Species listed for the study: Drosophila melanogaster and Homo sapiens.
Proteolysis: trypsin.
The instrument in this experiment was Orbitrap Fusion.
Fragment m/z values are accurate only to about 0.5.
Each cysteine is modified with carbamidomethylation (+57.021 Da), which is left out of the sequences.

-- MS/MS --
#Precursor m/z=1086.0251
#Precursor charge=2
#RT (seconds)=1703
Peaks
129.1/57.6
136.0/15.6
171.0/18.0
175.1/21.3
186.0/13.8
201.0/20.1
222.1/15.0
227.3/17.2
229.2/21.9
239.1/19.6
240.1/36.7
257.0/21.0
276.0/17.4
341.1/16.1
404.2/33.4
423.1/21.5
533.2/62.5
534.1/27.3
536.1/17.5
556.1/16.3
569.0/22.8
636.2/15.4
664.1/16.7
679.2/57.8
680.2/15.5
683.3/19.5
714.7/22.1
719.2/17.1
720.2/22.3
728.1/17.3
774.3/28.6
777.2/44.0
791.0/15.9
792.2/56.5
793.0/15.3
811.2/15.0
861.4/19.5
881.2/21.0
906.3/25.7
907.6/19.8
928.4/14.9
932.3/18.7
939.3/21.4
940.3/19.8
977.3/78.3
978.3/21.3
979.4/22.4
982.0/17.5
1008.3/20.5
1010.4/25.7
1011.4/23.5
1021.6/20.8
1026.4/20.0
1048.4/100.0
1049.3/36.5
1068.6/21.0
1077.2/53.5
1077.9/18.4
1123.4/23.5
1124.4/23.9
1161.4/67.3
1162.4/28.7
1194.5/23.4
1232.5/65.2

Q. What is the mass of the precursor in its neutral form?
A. With 1.00728 as the proton mass, (m/z − 1.00728) × 2 = 2170.036 Da.

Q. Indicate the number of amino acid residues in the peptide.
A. A total of 19 residues.

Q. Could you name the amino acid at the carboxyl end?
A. Arginine [R].

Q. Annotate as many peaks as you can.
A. y1 175.1, a2 229.2, b2-H2O 239.1, b2-NH3 240.1, b2 257.0, b3 404.2, y5 533.2, y5 isotope 534.1, a4 536.1, b5 679.2, b5 isotope 680.2, b6-H2O 774.3, y7 777.2, b6 792.2, b6 isotope 793.0, y8 906.3, b7 939.3, y9 977.3, y9 isotope 978.3, b8 1010.4, y10 1048.4, y10 isotope 1049.3, prec-H2O++ 1077.2, b9 1123.4, y11 1161.4, y11 isotope 1162.4, b10 1194.5, y12 1232.5

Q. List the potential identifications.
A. KQFCDLFALAAEEDTTVGR 99%

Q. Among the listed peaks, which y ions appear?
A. y1, y5, y7, y8, y9, y10, y11 and y12.

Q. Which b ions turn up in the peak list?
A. b2, b3, b5, b6, b7, b8, b9 and b10.

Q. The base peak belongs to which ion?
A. That's y10 at m/z 1048.4, in other words the last 10 residues (AAEEDTTVGR), charge 1+.